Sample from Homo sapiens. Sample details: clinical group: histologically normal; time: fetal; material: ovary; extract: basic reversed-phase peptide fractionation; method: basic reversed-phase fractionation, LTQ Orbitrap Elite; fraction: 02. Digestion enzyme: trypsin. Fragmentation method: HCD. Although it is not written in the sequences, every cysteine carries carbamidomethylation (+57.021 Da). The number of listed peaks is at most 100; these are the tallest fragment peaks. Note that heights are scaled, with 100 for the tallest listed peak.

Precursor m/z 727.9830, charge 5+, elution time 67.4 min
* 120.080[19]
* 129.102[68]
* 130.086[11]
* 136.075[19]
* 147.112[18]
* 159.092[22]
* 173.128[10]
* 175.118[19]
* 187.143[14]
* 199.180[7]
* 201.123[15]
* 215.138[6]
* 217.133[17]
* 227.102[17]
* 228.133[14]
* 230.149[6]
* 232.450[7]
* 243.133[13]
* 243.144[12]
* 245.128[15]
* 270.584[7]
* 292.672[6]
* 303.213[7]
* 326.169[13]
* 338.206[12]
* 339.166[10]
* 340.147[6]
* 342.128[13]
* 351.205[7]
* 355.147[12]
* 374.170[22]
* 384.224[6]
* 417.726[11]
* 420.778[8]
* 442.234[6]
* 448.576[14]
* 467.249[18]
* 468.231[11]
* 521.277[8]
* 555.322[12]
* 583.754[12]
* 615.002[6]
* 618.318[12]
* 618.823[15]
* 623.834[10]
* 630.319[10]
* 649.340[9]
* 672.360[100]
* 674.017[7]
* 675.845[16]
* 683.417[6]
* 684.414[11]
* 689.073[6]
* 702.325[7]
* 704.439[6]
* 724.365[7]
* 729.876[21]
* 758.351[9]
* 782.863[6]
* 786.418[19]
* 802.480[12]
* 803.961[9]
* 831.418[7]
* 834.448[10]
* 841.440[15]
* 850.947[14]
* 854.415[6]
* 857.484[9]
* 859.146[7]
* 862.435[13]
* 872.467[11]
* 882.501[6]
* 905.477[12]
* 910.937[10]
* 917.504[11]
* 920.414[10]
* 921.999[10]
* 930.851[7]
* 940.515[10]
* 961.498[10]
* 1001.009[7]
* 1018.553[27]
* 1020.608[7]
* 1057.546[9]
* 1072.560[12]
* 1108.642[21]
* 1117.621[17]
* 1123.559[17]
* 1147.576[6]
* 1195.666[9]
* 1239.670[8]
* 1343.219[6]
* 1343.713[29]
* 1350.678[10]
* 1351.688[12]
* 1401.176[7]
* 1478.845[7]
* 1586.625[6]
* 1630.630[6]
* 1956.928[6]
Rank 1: LTRPGSSYFNLNPFEVLQIDPEVTDEEIKKR via the M+1 peak
ID confidence: 90%
Chemical formula: C163H256N42O52
Bonds covered: 16 of 30
Source protein: DnaJ homolog subfamily C member 8 (DNAJC8, O75937)
Measured neutral mass: 3634.879 Da (M+1 peak)
Matched peaks:
imm(F): 120.080
imm(Y): 136.075
y1: 175.118
a2: 187.143
b2: 215.138
y2: 303.213
internal IDP: 326.169
internal DPE: 342.128
internal PFE: 374.170
y11+++: 448.576
b11++: 618.823
y10++: 623.834
y11++: 672.360
b12++: 675.845
b13++: 724.365
y12++: 729.876
y13++: 786.418
y6: 802.480
a8: 834.448
y14-H2O++: 841.440
b8: 862.435
y7: 917.504
y8: 1018.553
y9: 1117.621
b10: 1123.559
y11: 1343.713
b12: 1350.678
b12 13C: 1351.688